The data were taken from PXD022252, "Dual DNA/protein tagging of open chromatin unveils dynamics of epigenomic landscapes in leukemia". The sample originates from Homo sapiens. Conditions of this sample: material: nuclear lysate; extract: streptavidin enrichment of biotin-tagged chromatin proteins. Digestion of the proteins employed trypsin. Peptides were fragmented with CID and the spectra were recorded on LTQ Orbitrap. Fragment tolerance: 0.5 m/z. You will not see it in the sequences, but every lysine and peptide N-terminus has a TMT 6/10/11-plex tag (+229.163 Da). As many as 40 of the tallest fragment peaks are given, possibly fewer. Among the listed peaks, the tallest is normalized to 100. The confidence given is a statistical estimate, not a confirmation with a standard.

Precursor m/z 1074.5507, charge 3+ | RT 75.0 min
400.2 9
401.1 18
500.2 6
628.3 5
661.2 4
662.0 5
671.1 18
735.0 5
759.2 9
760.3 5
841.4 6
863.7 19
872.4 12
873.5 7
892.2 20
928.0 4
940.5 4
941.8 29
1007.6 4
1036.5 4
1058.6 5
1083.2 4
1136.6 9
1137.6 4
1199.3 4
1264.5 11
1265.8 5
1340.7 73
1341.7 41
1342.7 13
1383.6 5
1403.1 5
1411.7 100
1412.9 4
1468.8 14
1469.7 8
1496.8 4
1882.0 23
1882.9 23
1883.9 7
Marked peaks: 400.2: b2 | 401.1: y3 | 500.2: y4 | 628.3: y5 | 671.1: y12(2+) | 735.0: b12(2+) | 759.2: y6 | 760.3: y6 isotope | 863.7: b14(2+) | 872.4: y7 | 873.5: y7 isotope | 892.2: b15(2+) | 941.8: b16(2+) or y17-H2O(2+) | 1007.6: b8 | 1058.6: y9 | 1136.6: b9 | 1137.6: b9 isotope | 1264.5: b10 | 1340.7: y12 | 1341.7: y12 isotope | 1411.7: y26(2+) or b25(2+) | 1468.8: b12 | 1469.7: b12 isotope | 1496.8: y14 | 1882.0: b16 | 1882.9: b16 isotope
Proposed peptide: VAPPNADLEQGFQEGVPNASVIMQVPER - highly likely
Molecular formula: C138[13C]4H226N37[15N]O45S
Bonds covered: 14 of 27
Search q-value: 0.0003
Organism: Homo sapiens
Observed mass: 3220.630 Da
Order not fixed by the main ion series: V1-A2, P3-L8, G11-F12, Q13-E14, P17-A19, S20-V21, P26-R28